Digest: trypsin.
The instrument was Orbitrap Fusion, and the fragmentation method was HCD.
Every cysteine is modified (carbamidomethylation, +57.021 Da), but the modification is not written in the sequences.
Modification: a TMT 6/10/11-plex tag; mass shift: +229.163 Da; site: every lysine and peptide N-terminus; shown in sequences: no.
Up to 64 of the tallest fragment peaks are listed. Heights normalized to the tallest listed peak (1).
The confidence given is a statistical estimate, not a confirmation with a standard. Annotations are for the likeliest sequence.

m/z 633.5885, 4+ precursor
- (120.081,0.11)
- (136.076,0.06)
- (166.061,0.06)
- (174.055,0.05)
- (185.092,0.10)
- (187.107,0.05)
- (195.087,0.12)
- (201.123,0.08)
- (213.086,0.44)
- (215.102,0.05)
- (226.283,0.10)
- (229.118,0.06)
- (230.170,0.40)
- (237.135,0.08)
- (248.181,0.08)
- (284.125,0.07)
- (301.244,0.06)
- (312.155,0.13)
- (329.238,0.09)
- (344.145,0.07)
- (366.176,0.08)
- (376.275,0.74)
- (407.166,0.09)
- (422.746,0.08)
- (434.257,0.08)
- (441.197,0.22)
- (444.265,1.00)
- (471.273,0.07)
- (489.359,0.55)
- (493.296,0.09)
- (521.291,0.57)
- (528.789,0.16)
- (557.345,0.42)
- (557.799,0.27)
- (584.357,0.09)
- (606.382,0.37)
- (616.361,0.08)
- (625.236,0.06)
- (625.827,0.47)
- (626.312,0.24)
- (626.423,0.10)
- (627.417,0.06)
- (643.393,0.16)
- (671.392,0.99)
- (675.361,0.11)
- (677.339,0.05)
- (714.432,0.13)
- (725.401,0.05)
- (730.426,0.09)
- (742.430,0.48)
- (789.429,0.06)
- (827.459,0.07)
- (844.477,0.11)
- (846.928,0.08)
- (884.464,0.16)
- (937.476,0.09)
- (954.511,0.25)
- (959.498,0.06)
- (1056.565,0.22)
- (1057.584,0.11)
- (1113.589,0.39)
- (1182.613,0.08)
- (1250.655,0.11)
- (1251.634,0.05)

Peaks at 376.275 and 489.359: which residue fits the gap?
It works out to 113.084, which fits leucine or isoleucine (L/I) (residue mass 113.084).

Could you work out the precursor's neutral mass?
2530.325 Da [(m/z − 1.00728) × 4].

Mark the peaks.
185.09: internal-PD-CO, 187.11: internal-DV-CO, 195.09: internal-HG, 201.12: internal-DI-CO, 213.09: internal-PD, 215.10: internal-DV, 229.12: internal-DI, 230.17: whole tag, 237.14: internal-VH, 284.13: internal-APD, 301.24: a1, 312.16: internal-PDV, 329.24: b1, 344.15: internal-DVE, 366.18: internal-EVH, 376.28: y1, 407.17: internal-HGPD, 422.75: y4(2+), 441.20: internal-PDVE, 444.27: b2, 489.36: y2, 528.79: y6(2+), 557.35: b3, 625.83: y8(2+), 626.42: y3, 643.39: a4, 671.39: b4, 675.36: y9(2+), 714.43: a5, 725.40: b5-NH3, 742.43: b5, 827.46: y4-NH3, 844.48: y4, 846.93: y12(2+), 937.48: b7-NH3, 954.51: b7, 1056.57: y6, 1113.59: y7, 1182.61: b9, 1250.66: y8

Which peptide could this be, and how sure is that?
1. VDINAPDVEVHGPDW(diox)HLK (90%)

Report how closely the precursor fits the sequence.
Theory gives m/z 633.5878; the error is then +1.1 ppm.